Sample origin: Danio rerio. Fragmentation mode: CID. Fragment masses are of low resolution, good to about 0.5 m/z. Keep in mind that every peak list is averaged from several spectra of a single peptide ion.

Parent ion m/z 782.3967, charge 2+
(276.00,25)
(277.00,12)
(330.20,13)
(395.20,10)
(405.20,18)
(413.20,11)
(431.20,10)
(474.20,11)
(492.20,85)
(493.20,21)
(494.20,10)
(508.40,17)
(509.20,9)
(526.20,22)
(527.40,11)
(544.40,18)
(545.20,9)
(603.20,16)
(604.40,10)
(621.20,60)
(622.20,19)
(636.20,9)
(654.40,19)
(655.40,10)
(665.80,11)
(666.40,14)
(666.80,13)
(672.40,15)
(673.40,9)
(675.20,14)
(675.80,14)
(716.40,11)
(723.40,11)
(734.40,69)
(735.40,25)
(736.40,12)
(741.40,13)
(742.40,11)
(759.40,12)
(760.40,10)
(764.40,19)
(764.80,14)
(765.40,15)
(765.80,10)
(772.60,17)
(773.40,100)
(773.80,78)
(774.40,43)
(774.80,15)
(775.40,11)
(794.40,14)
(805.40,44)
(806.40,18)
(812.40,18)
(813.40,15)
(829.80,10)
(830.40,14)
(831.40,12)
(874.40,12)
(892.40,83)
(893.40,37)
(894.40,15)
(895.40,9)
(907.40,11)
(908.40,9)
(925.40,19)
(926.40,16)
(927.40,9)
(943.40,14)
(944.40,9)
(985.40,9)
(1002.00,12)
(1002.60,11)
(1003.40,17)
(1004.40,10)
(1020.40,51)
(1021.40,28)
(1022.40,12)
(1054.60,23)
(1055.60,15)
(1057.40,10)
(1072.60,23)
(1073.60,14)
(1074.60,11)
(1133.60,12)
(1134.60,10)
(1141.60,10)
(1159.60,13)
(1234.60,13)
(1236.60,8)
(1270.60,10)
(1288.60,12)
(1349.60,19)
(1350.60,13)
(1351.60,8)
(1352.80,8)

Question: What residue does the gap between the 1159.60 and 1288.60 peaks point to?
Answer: The spacing comes out at 129.00. That corresponds to glutamate (E), residue mass 129.04.

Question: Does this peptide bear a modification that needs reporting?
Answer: Modifications to report: none.

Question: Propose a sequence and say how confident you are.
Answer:
- TIDTLQSALESETR - 99%

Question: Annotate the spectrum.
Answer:
| m/z | ion |
|---|---|
| 276.00 | y2+ |
| 330.20 | b3+ |
| 405.20 | y3+ |
| 413.20 | b4-H2O+ |
| 431.20 | b4+ |
| 474.20 | y4-H2O+ |
| 492.20 | y4+ |
| 493.20 | y4+ M+1 |
| 526.20 | b5-H2O+ |
| 544.40 | b5+ |
| 603.20 | y5-H2O+ |
| 621.20 | y5+ |
| 622.20 | y5+ M+1 |
| 654.40 | b6-H2O+ |
| 655.40 | b6-H2O+ M+1 |
| 672.40 | b6+ |
| 734.40 | y6+ |
| 735.40 | y6+ M+1 |
| 759.40 | b7+ |
| 773.40 | prec-H2O++ |
| 805.40 | y7+ |
| 806.40 | y7+ M+1 |
| 812.40 | b8-H2O+ |
| 830.40 | b8+ |
| 874.40 | y8-H2O+ |
| 892.40 | y8+ |
| 893.40 | y8+ M+1 |
| 943.40 | b9+ |
| 944.40 | b9+ M+1 |
| 1003.40 | y9-NH3+ |
| 1004.40 | y9-NH3+ M+1 |
| 1020.40 | y9+ |
| 1021.40 | y9+ M+1 |
| 1072.60 | b10+ |
| 1073.60 | b10+ M+1 |
| 1133.60 | y10+ |
| 1134.60 | y10+ M+1 |
| 1159.60 | b11+ |
| 1234.60 | y11+ |
| 1270.60 | b12-H2O+ |
| 1288.60 | b12+ |
| 1349.60 | y12+ |
| 1350.60 | y12+ M+1 |

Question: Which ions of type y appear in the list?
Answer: y2, y3, y4, y5, y6, y7, y8, y9, y10, y11 and y12.

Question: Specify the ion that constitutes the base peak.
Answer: You are looking at prec-H2O++ at m/z 773.40, which corresponds to the whole peptide after loss of water.

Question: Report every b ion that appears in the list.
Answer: b3, b4, b5, b6, b7, b8, b9, b10, b11 and b12.